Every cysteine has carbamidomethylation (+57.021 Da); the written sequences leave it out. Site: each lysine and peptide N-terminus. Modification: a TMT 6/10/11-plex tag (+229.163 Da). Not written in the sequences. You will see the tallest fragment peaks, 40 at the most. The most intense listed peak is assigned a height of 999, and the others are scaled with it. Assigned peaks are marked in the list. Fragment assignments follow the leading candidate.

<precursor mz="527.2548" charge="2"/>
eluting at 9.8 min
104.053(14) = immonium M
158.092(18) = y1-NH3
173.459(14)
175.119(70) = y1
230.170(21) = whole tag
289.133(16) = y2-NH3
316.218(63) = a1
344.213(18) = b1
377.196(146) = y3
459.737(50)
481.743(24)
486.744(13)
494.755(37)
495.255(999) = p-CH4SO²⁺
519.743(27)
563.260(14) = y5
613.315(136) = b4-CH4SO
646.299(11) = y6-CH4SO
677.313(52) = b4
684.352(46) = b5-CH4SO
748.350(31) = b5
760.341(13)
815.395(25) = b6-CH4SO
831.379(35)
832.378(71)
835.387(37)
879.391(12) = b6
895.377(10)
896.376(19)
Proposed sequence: NM(ox)ADAMR
Estimated confidence: very strong
Modifications: oxidation on M2
Elemental formula: C38[13C]4H73N12[15N]O14S2
Monoisotopic mass: 1052.4946 Da
Matched intensity: 83%
Cleavages seen: 5 of 6
From protein: ATP-citrate synthase (ACLY, P53396)
Position in protein: 555-561

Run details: In terms of species, the sample is from Homo sapiens. Sample conditions: material: sperm from semen; clinical group: normal. Cleavage enzyme: trypsin. The spectra come from Orbitrap Fusion, and fragmentation was by HCD.